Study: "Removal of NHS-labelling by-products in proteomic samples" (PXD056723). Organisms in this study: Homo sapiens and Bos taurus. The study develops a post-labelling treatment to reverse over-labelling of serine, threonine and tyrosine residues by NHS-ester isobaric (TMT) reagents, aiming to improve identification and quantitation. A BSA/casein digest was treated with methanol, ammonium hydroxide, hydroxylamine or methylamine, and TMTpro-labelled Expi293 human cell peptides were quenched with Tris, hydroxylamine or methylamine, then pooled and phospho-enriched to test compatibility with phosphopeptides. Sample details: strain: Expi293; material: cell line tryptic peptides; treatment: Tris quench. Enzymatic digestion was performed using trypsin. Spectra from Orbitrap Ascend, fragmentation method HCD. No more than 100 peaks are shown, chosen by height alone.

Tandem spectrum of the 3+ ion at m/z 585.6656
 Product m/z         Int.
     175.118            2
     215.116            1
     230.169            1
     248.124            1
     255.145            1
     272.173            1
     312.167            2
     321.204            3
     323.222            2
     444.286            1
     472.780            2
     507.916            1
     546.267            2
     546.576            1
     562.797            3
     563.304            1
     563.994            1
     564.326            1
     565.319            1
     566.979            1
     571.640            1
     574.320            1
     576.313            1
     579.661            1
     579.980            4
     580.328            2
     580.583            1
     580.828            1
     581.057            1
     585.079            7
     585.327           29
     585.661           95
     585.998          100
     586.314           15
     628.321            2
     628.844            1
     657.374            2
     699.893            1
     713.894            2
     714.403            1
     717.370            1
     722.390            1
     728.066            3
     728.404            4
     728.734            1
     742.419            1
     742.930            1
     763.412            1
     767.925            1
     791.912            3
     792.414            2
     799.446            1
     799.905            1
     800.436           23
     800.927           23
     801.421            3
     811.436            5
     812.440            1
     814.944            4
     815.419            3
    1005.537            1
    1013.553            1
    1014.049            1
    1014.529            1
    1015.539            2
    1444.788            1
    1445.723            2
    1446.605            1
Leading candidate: [TMTpro]-RLNQQPSQGLGPR
Confidence in the match: 99%
Precursor mass error: -7.0 ppm
Share of listed intensity explained: 7%
Measured neutral mass: 1753.975 Da
Annotation: 175.118 y1, 255.145 y2-NH3, 272.173 y2, 312.167 y3-NH3, 472.780 b5++, 579.661 precursor-H2O+++, 579.980 precursor-NH3+++, 628.844 b8++, 657.374 b9++, 713.894 b10++, 742.419 b11++, 811.436 y8, 812.440 y8 iso1